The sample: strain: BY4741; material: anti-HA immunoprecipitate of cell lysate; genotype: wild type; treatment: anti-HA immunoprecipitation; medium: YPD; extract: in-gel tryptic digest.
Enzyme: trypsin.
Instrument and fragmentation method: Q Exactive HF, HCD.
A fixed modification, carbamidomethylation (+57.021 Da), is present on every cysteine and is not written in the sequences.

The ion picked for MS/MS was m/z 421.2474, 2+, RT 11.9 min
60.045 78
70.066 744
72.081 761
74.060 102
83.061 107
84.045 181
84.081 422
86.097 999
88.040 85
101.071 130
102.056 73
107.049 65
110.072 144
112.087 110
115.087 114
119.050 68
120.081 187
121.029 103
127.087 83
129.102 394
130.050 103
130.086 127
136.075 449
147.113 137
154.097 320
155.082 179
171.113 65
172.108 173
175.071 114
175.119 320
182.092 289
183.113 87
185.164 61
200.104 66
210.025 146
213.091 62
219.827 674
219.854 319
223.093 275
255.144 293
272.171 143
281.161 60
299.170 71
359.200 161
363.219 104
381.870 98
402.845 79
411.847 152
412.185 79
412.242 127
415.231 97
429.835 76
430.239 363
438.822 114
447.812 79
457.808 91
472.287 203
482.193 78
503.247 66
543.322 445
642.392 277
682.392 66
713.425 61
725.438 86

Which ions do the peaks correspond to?
y1 175.119
y2 272.171
y3 359.200
y4 430.239
y5 543.322
y6 642.392
y7 713.425
b2 200.104
b3 299.170
y2-NH3 255.144
b2-H2O 182.092
b3-H2O 281.161
a1 101.071
a2 172.108
prec-H2O++ 412.242
int(AV) 171.113
imm(S) 60.045
imm(P) 70.066
imm(V) 72.081
imm(Q-NH3) 84.045
imm(L/I) 86.097
imm(R-NH3) 112.087

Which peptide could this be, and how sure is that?
QAVLASPR (very strong, 99%)

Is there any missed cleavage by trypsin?
None were missed.